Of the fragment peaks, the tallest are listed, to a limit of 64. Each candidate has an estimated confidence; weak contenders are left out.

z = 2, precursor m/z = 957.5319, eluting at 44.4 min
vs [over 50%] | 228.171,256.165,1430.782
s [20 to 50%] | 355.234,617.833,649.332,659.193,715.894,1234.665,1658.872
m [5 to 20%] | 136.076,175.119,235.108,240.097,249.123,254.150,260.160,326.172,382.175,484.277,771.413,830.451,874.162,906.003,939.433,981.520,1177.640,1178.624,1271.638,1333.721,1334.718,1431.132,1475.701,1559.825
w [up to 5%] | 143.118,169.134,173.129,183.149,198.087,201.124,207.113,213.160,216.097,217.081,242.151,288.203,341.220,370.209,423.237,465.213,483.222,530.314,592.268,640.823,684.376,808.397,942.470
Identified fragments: 175.119: y1 +R, 423.237: y3 +TF, 649.332: y5 +PE, 981.520: y8 +GFK, 1177.640: y10 +PV, 1234.665: y11 +G, 617.833: y11^2+, 1333.721: y12 +V, 1430.782: y13 +P, 715.894: y13^2+, 1559.825: y14 +E, 256.165: b2 +(+57.02)-VV, 355.234: b3 +V, 484.277: b4 +E, 771.413: y14-H2O^2+, 228.171: a2, 249.123: int TF, 254.150: int PVG, 326.172: int VEP
Interpretation: (+57.02)-VVVEPVGPVGFKPETFR
Estimated probability: 0.70
Runners-up: none close
Measured neutral mass: 1913.049 Da

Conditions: Organism: Homo sapiens. Recorded for this sample: strain: HEK293T; material: cells; treatment: paclitaxel (mitotic arrest); time: mitosis; medium: DMEM with 10% fetal bovine serum; extract: anti-FLAG immunoprecipitation, in-gel digest. Proteins were cut into peptides with trypsin. Data were collected with HCD fragmentation on Q Exactive HF.